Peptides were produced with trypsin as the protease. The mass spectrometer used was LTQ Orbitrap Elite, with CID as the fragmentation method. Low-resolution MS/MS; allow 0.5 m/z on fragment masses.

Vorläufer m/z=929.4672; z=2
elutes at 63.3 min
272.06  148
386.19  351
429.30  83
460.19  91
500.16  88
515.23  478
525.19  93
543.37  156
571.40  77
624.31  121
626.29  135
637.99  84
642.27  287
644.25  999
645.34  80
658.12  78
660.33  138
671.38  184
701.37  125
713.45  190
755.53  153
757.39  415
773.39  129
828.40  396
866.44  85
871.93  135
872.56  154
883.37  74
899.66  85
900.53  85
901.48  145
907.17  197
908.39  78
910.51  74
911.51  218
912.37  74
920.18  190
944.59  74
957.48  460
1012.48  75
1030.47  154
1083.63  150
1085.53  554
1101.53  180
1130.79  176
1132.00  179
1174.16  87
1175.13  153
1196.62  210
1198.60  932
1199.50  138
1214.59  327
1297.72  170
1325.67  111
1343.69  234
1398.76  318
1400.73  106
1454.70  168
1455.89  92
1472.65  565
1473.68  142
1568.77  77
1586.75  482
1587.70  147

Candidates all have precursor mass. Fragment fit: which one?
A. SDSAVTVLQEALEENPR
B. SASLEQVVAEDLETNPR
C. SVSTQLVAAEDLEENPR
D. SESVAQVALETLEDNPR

Choice A (SDSAVTVLQEALEENPR).

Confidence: firm, 99%
Fragment assignments: 272.06 b3-H2O | 386.19 y3 | 460.19 b5 | 515.23 y4 | 543.37 y9++ or b6-H2O | 626.29 y5-H2O | 642.27 b7-H2O | 644.25 y5 | 645.34 y5 isotope | 660.33 b7 | 757.39 y6 | 773.39 b8 | 828.40 y7 | 883.37 b9-H2O | 901.48 b9 | 957.48 y8 | 1012.48 b10-H2O | 1030.47 b10 | 1085.53 y9 | 1101.53 b11 | 1196.62 b12-H2O | 1198.60 y10 | 1199.50 y10 isotope | 1214.59 b12 | 1297.72 y11 | 1325.67 b13-H2O | 1343.69 b13 | 1398.76 y12 | 1454.70 b14-H2O | 1455.89 b14-H2O isotope | 1472.65 b14 | 1473.68 b14 isotope | 1586.75 b15 | 1587.70 b15 isotope